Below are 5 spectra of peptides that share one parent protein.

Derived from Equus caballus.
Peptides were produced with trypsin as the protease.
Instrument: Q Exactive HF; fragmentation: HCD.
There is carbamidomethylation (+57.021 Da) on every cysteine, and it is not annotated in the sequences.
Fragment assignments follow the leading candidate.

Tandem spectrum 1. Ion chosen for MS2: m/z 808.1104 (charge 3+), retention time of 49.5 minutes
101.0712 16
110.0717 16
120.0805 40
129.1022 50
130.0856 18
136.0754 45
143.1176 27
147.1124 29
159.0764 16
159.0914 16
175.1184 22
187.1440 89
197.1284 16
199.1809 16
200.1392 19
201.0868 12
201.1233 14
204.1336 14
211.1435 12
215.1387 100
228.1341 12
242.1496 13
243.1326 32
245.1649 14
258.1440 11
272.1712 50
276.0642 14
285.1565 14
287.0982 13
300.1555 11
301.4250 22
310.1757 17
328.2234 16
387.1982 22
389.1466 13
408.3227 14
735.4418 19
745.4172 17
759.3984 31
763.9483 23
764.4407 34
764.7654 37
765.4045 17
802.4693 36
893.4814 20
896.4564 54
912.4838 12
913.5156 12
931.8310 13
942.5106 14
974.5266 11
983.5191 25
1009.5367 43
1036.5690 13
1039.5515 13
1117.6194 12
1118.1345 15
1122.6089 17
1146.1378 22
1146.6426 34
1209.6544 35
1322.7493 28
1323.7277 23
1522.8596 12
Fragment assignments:
175.1184	y(1) +R
272.1712	y(2) +P
759.3984	y(7)
896.4564	y(8) +H
1009.5367	y(9) +I
1209.6544	y(11) +SI
1322.7493	y(12) +L
1522.8596	y(14) +SI
983.5191	y(19) 2+
215.1387	b(2) +TL
328.2234	b(3) +L
974.5266	y(19)-H2O 2+
1039.5515	y(20)-NH3 2+
197.1284	b(2)-H2O
187.1440	a(2)
258.1440	internal SGL
300.1555	internal LEG
110.0717	imm H
Best hit: TLLEGSGLESILSIIHSSLAEPR - almost certain, 99%

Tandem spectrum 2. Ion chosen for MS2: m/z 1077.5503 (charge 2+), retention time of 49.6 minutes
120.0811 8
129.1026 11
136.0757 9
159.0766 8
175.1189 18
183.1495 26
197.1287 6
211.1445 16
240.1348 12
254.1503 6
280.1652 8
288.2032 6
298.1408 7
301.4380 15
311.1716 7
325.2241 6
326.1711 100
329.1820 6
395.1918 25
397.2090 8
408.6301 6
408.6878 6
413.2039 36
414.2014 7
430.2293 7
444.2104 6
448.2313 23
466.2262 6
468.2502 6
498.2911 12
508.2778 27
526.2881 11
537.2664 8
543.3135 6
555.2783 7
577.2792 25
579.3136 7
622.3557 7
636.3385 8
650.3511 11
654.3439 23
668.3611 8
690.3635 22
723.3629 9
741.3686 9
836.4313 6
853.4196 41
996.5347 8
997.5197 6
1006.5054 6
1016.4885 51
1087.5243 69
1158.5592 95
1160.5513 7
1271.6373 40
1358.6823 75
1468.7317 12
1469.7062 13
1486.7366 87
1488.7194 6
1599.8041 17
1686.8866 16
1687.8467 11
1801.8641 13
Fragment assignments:
175.1189	y(1) +R
288.2032	y(2) +I
448.2313	y(3) +C
577.2792	y(4) +E
690.3635	y(5) +I
853.4196	y(6) +Y
1016.4885	y(7) +Y
1087.5243	y(8) +A
1158.5592	y(9) +A
1271.6373	y(10) +L
636.3385	y(10) 2+
1358.6823	y(11) +S
1486.7366	y(12) +Q
1599.8041	y(13) +I
1801.8641	y(15) +DS
1006.5054	y(17) 2+ +PL
240.1348	b(3) +AAP
468.2502	b(5) +LD
555.2783	b(6) +S
668.3611	b(7) +I
996.5347	b(10) +QSL
1468.7317	y(12)-H2O
1469.7062	y(12)-NH3
997.5197	y(17)-H2O 2+
537.2664	b(6)-H2O
650.3511	b(7)-H2O
183.1495	internal PL-CO
211.1445	internal PL
311.1716	internal SIQ-H2O
326.1711	internal PLD
329.1820	internal SIQ
397.2090	internal APLD
413.2039	internal PLDS
444.2104	internal DSIQ
526.2881	internal PLDSI
654.3439	internal PLDSIQ
136.0757	imm Y
Best hit: AAPLDSIQSLAAYYIECIR - almost certain, 99%

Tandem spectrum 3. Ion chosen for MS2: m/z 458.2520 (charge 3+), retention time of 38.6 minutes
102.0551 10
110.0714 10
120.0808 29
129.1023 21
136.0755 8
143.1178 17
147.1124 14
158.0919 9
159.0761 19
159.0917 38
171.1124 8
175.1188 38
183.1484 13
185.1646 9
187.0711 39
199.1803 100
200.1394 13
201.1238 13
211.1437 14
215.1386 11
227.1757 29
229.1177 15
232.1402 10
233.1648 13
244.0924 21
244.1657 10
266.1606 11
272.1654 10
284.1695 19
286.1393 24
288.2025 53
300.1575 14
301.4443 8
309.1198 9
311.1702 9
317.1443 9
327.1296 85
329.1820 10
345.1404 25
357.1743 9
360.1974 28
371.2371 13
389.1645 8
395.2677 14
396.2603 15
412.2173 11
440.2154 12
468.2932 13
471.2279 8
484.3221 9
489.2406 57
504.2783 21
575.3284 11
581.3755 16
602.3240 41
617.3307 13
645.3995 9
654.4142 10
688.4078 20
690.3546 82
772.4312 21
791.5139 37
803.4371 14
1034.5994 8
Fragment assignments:
175.1188	y(1) +R
232.1402	y(2) +G
360.1974	y(3) +Q
489.2406	y(4) +E
602.3240	y(5) +L
772.4312	y(7) +GL
389.1645	b(4)
158.0919	y(1)-NH3
471.2279	y(4)-H2O
102.0551	imm E
Best hit: TSEAVLGLLEQGR - almost certain, 99%

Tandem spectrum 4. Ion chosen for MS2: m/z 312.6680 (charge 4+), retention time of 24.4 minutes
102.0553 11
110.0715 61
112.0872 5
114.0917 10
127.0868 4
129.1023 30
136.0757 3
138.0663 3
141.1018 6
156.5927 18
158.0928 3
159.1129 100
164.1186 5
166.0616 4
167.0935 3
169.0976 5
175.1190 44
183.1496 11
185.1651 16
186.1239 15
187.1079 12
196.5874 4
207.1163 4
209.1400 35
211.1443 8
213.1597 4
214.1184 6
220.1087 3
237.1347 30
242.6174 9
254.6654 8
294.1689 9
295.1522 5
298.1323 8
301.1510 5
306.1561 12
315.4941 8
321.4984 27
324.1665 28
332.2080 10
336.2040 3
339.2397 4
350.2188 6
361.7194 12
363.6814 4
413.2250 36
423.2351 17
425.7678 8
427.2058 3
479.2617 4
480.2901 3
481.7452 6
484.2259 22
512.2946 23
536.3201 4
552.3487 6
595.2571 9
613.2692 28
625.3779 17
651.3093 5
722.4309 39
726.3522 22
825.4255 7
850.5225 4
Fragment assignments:
175.1190	y(1) +R
156.5927	y(2) 2+ +H
427.2058	y(3) +D
484.2259	y(4) +G
242.6174	y(4) 2+
613.2692	y(5) +E
726.3522	y(6) +I
363.6814	y(6) 2+
825.4255	y(7) +V
481.7452	y(8) 2+ +H
321.4984	y(8) 3+
187.1079	b(2) +VS
423.2351	b(4) +VH
158.0928	y(1)-NH3
294.1689	y(2)-H2O
295.1522	y(2)-NH3
595.2571	y(5)-H2O
298.1323	y(5)-H2O 2+
169.0976	b(2)-H2O
159.1129	a(2)
185.1651	internal VI-CO
209.1400	internal VH-CO
213.1597	internal VI
237.1347	internal VH
306.1561	internal SVH-H2O
324.1665	internal SVH
336.2040	internal VHV
350.2188	internal HVI
479.2617	internal HVIE
102.0553	imm E
110.0715	imm H
112.0872	imm R-NH3
Best hit: VSVHVIEGDHR - almost certain, 99%

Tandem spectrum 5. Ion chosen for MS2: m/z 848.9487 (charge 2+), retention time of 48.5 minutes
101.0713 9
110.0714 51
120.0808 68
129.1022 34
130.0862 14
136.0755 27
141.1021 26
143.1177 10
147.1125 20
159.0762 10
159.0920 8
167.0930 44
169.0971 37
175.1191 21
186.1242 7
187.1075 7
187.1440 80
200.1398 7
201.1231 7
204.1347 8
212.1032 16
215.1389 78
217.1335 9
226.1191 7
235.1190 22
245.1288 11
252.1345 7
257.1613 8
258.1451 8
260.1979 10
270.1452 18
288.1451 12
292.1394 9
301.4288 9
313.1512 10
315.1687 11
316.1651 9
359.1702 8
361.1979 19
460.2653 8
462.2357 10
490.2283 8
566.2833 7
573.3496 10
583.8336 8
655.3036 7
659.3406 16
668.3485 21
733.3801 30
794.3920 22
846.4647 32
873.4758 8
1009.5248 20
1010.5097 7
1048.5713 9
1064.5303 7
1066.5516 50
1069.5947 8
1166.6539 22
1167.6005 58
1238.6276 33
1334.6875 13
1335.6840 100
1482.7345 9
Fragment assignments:
175.1191	y(1) +R
361.1979	y(2) +W
460.2653	y(3) +V
573.3496	y(4) +L
733.3801	y(5) +C
846.4647	y(6) +L
1009.5248	y(7) +Y
1066.5516	y(8) +G
1167.6005	y(9) +T
1238.6276	y(10) +A
1335.6840	y(11) +P
668.3485	y(11) 2+
1482.7345	y(12) +F
215.1389	b(2) +TL
659.3406	y(11)-H2O 2+
187.1440	a(2)
141.1021	internal PA-CO
159.0762	internal TG
169.0971	internal PA
217.1335	internal FP-CO
245.1288	internal FP
252.1345	internal PAT-H2O
270.1452	internal PAT
316.1651	internal FPA
490.2283	internal PATGY
120.0808	imm F
136.0755	imm Y
159.0920	imm W
Best hit: TLFPATGYLCLVWR - almost certain, 99%

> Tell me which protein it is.
Fatty acid synthase (FASN, F7DDN1).